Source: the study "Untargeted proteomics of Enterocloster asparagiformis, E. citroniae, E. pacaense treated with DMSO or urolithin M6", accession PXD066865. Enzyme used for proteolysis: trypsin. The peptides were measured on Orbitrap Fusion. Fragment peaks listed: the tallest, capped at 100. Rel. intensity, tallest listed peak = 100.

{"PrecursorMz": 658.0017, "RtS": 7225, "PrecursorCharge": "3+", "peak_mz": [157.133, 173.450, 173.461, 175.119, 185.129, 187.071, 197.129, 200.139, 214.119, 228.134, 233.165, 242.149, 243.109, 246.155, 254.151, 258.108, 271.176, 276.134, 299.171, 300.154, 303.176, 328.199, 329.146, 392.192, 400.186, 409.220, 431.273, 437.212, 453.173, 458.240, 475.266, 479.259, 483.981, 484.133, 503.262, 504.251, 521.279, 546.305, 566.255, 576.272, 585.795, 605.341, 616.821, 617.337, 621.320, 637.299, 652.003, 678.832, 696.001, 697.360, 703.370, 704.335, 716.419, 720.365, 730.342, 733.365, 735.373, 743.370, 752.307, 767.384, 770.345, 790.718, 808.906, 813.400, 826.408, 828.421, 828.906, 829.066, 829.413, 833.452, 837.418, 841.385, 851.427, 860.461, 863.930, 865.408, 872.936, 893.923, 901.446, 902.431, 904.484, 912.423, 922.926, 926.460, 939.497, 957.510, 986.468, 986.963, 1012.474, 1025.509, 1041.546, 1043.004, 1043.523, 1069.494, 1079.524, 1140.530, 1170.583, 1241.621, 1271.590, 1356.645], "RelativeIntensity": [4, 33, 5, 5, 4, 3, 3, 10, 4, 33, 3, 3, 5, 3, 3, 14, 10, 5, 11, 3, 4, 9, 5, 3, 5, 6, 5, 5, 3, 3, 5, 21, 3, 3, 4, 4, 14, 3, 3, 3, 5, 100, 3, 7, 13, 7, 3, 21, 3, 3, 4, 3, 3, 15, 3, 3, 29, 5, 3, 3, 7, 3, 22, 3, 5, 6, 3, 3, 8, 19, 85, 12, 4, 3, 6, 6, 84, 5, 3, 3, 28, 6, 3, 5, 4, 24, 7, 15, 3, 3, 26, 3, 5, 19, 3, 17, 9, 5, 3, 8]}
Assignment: GGIAGFIDAEHALDPVYAR, 0.99
PTMs: none
Molecular formula: C89H134N24O27
Theoretical neutral mass: 1970.9850 Da
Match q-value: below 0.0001
Protein: Protein RecA (recA, A0AA41K6B1)
Protein positions: 101-119
Taxon: Enterocloster citroniae
Precursor neutral mass: 1970.983 Da
Order not shown by the fragments: G1-I3, P15-V16
Annotation: 175.119 (y1), 246.155 (y2), 409.220 (y3), 605.341 (y5), 303.176 (y5++), 720.365 (y6), 833.452 (y7), 904.484 (y8), 1041.546 (y9), 521.279 (y9++), 1170.583 (y10), 585.795 (y10++), 1241.621 (y11), 621.320 (y11++), 1356.645 (y12), 678.832 (y12++), 735.373 (y13++), 808.906 (y14++), 837.418 (y15++), 872.936 (y16++), 228.134 (b3), 299.171 (b4), 503.262 (b6), 863.930 (b17++), 392.192 (y3-NH3), 828.421 (y15-H2O++), 828.906 (y15-NH3++), 200.139 (a3), 271.176 (a4), 475.266 (a6), 652.003 (p-H2O+++), 157.133 (IA-CO internal), 185.129 (IA internal), 187.071 (DA internal), 197.129 (PV internal), 242.149 (GIA internal), 276.134 (AGF internal), 300.154 (IDA internal), 437.212 (HALD internal), 453.173 (DAEH internal)